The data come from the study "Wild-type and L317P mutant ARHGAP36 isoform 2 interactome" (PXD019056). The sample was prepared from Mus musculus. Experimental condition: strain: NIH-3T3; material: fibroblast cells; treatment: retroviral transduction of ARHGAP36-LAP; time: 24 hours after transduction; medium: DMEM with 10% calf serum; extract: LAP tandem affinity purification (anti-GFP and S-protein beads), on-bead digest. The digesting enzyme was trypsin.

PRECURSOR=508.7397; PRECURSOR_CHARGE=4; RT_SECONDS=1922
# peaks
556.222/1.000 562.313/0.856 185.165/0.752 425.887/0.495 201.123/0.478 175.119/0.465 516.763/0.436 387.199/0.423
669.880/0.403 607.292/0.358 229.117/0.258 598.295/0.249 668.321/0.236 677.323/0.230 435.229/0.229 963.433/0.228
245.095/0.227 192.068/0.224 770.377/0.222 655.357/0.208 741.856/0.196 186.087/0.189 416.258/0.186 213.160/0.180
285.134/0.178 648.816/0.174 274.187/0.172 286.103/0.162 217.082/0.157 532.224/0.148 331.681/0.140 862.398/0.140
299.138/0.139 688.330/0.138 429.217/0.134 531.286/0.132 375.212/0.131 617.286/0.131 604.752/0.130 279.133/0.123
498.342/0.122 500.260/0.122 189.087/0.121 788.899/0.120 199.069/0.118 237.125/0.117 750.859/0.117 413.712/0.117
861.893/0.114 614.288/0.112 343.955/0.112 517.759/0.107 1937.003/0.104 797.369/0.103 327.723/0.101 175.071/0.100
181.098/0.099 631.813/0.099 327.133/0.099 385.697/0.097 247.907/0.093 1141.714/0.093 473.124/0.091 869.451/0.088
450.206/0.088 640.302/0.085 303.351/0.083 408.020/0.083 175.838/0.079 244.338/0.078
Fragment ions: 201.123 is a2, 175.119 is y1, 516.763 is y8^2, 229.117 is b2, 598.295 is y9^2, 668.321 is y11-H2O^2, 677.323 is y11^2, 435.229 is y7^2, 770.377 is y6, 655.357 is y5, 741.856 is y12-H2O^2, 648.816 is y10^2, 532.224 is b5, 750.859 is y12^2, 385.697 is y6^2, 869.451 is y7, 640.302 is y10-NH3^2
Proposed peptide: VESSEFGTYYVDHTNKR
Estimated confidence: 0.99
Modifications: none; Molecular formula: C89H130N24O31; Calculated mass: 2030.9334 Da; Precursor error: -1.8 ppm; Intensity explained: 28%; Backbone bonds with an ion: 10 of 16; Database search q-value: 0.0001; Protein match: Protein salvador homolog 1 (Sav1, Q8VEB2); Residues: 244-260; Order taken from the database: V1-E2, S3-E5, H13-K16